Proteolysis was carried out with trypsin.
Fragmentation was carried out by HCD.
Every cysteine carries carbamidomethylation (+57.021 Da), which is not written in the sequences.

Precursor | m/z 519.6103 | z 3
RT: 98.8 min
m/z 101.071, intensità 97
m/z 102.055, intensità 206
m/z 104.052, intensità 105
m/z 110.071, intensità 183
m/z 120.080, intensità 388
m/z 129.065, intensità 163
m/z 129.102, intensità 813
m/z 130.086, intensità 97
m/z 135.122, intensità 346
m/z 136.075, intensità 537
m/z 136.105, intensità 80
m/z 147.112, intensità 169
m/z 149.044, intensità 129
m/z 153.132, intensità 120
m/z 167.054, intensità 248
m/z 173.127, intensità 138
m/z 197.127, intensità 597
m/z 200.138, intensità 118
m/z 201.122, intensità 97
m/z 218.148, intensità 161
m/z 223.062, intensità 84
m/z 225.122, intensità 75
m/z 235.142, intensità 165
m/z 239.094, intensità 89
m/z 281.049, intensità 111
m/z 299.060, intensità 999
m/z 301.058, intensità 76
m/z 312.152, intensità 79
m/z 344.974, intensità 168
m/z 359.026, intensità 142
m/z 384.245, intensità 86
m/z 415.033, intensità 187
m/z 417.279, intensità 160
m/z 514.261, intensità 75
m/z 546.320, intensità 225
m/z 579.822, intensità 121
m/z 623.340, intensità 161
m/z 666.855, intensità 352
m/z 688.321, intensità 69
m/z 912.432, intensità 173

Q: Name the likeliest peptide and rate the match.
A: (-17.03)-QISSLRDEVEAKAK, very strong, 99%

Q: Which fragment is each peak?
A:
| m/z | ion |
|---|---|
| 147.11 | y1 |
| 218.15 | y2 |
| 417.28 | y4 |
| 546.32 | y5 |
| 579.82 | y10++ |
| 623.34 | y11++ |
| 666.86 | y12++ |
| 225.12 | b2 |
| 312.15 | b3 |
| 912.43 | b8 |
| 129.10 | y1-H2O |
| 130.09 | y1-NH3 |
| 200.14 | y2-H2O |
| 201.12 | y2-NH3 |
| 197.13 | a2 |
| 514.26 | internal LRDE |
| 101.07 | imm Q |
| 102.06 | imm E |

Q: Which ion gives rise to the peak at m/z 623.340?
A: The signal at m/z 623.340 is annotated y11++: the last 11 residues (SLRDEVEAKAK), charge 2+.

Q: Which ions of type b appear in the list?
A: b2, b3 and b8.

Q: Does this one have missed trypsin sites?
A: 2 missed, following R6 and K12.

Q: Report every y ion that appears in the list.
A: y1, y2, y4, y5, y10, y11 and y12.